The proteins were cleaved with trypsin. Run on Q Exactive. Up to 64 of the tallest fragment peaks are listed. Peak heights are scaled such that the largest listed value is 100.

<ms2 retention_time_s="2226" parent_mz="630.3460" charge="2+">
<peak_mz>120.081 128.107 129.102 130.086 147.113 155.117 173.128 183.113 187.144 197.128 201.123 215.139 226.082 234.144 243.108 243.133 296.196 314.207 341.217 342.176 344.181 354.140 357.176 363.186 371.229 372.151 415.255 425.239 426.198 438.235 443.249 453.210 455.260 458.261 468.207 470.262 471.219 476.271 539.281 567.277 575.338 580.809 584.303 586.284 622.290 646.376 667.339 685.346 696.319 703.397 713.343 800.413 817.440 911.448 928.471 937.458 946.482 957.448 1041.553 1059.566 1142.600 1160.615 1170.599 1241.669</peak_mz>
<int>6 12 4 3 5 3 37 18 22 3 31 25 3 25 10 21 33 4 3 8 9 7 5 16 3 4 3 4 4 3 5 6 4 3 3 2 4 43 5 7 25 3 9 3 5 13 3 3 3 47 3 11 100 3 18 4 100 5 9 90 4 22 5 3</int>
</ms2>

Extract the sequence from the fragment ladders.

Precursor (2+) at m/z 630.3460: neutral mass 1258.677 Da.

The y ions, taken from the C-terminus, build up from water plus a proton (19.018):
y1 147.113: +128.095 = K
y2 234.144: +87.031 = S
y3 363.186: +129.042 = E
y4 476.271: +113.085 = L/I
y5 575.338: +99.067 = V
y6 646.376: +71.038 = A
y7 703.397: +57.021 = G
y8 817.440: +114.043 = N
y9 946.482: +129.042 = E
y10 1059.566: +113.084 = L/I
y11 1160.615: +101.049 = T
Difference between MH+ and the last y ion: 99.07 = V

b series from the N-terminal end, starting value H+ (1.007):
b2 201.123: +200.116 = maybe L/I + S, or T + V; order not shown
b3 314.207: +113.084 = L/I
b4 443.249: +129.042 = E
b ion 685.346: +242.097 = maybe N + Q; order not shown

The assignment is VTLENGAVLESK, and calculation gives its mass as 1258.677 Da. The masses do not tell L from I, so that choice is not read from the ladders.

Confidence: high, 99%
Ions assigned: 129.102 is y1-H2O | 130.086 is y1-NH3 | 147.113 is y1 | 173.128 is a2 | 183.113 is b2-H2O | 187.144 is internal TL-CO | 197.128 is internal TL-H2O | 201.123 is b2 | 215.139 is internal TL | 234.144 is y2 | 243.108 is internal NGA | 243.133 is internal LE | 296.196 is b3-H2O | 314.207 is b3 | 341.217 is internal GAVL | 342.176 is internal NGAV | 344.181 is internal TLE | 357.176 is internal LEN | 363.186 is y3 | 372.151 is internal ENGA | 415.255 is a4 | 425.239 is b4-H2O | 443.249 is b4 | 458.261 is y4-H2O | 476.271 is y4 | 539.281 is b5-H2O | 575.338 is y5 | 580.809 is y11++ | 646.376 is y6 | 667.339 is b7-H2O | 685.346 is b7 | 703.397 is y7 | 800.413 is y8-NH3 | 817.440 is y8 | 928.471 is y9-H2O | 946.482 is y9 | 1041.553 is y10-H2O | 1059.566 is y10 | 1142.600 is y11-H2O | 1160.615 is y11